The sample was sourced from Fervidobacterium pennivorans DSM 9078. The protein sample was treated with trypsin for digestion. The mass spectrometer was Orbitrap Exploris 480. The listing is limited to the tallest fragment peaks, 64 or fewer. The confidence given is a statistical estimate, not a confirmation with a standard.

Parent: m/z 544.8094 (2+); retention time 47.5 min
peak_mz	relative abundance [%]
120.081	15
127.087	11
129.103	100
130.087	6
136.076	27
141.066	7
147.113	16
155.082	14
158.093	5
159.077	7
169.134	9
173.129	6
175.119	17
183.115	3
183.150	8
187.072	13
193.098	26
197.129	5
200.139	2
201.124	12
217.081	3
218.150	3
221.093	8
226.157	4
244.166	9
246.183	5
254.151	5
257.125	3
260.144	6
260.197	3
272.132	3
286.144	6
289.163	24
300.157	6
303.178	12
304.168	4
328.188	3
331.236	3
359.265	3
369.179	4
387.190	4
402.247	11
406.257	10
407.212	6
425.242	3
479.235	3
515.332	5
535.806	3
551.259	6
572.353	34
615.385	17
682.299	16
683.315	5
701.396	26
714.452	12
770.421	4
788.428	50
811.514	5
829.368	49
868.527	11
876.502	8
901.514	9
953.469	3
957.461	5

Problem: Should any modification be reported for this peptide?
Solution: None to report.

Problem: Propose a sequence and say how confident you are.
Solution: GYGPVANAIVK, 0.99

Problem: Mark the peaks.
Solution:
mz,ion
147.113,y1
246.183,y2
359.265,y3
615.385,y6
714.452,y7
811.514,y8
406.257,y8++
868.527,y9
221.093,b2
129.103,y1-H2O
130.087,y1-NH3
193.098,a2
535.806,precursor-H2O++
254.151,int(GPV)
257.125,int(ANA)
136.076,imm Y
Another precursor seems to contribute: ADLSEGLVGAR [z=2] - y1 175.119, b2 187.072, b3 300.157, y3 303.178, b4 387.190, y4 402.247, y5 515.332, y6 572.353, y7 701.396, y8 788.428, y9 901.514